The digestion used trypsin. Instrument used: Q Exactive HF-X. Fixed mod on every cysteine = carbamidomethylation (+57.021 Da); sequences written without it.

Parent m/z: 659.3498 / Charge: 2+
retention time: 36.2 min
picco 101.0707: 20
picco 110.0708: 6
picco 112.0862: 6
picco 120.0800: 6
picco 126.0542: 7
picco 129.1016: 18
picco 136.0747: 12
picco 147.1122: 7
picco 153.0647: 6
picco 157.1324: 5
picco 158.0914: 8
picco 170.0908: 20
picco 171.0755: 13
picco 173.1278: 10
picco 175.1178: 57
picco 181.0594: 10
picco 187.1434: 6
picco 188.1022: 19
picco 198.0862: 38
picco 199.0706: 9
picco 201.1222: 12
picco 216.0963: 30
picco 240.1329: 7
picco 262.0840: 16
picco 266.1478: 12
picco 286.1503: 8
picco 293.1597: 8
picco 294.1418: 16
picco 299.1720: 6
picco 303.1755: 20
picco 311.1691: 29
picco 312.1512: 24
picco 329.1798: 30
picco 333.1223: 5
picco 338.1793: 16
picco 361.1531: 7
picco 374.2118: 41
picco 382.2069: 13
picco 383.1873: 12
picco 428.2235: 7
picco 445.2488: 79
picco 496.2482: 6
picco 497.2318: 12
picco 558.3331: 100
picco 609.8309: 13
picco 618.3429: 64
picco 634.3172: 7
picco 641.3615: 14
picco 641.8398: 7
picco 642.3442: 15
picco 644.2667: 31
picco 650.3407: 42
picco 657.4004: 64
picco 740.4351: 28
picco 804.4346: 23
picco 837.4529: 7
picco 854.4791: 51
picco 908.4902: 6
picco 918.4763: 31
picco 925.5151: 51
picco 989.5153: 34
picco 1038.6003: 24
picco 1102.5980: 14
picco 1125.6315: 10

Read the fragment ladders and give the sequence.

For precursor m/z 659.3498 and charge 2+: neutral mass 1316.685 Da.

y series, read from the C-terminus, beginning at water plus a proton (19.018):
y1 175.1178: +156.1000 = R
y2 303.1755: +128.0577 = Q
y3 374.2118: +71.0363 = A
y4 445.2488: +71.0370 = A
y5 558.3331: +113.0843 = L/I
y6 657.4004: +99.0673 = V
y7 804.4346: +147.0342 = M(+15.99)
y8 918.4763: +114.0417 = N
y9 989.5153: +71.0390 = A
y10 1102.5980: +113.0827 = L/I
Final y -> MH+: 215.09 = a gap that fits N + T, or Q + S (order open)

b ladder, starting at 1.007 for a proton, read from the N-terminus:
b2 216.0963: +215.0890 = a gap that fits N + T, or Q + S (order open)
b3 329.1798: +113.0835 = L/I

Sequence with mass gaps: <gap 215.0890>LANM[Oxidation]VLAAQR. I and L are not distinguished.

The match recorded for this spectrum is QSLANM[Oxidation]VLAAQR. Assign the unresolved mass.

215.0890: QS, 215.091 by calculation
Calculated mass 1316.687 Da; observed 1316.685 Da.

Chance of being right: 99%
What each peak is: y1 +R (175.1178); y2 +Q (303.1755); y3 +A (374.2118); y4 +A (445.2488); y5 +L (558.3331); y6 +V (657.4004); y7 +M[Oxidation] (804.4346); y8 +N (918.4763); y9 +A (989.5153); y10 +L (1102.5980); b2 +QS (216.0963); b3 +L (329.1798); y1-NH3 (158.0914); y2-NH3 (286.1503); y4-NH3 (428.2235); y7-CH4SO (740.4351); y8-CH4SO (854.4791); y9-CH4SO (925.5151); y10-CH4SO (1038.6003); y11-CH4SO (1125.6315); b2-H2O (198.0862); b2-NH3 (199.0706); b3-H2O (311.1691); b3-NH3 (312.1512); b4-H2O (382.2069); b4-NH3 (383.1873); b5-H2O (496.2482); b5-NH3 (497.2318); b6-NH3 (644.2667); a1 (101.0707); a2 (188.1022); prec-H2O^2 (650.3407); int(SL-CO) (173.1278); int(SL) (201.1222); int(NM[Oxidation]) (262.0840); int(LAN) (299.1720); int(ANM[Oxidation]) (333.1223); int(NM[Oxidation]V) (361.1531); R-NH3 immonium (112.0862)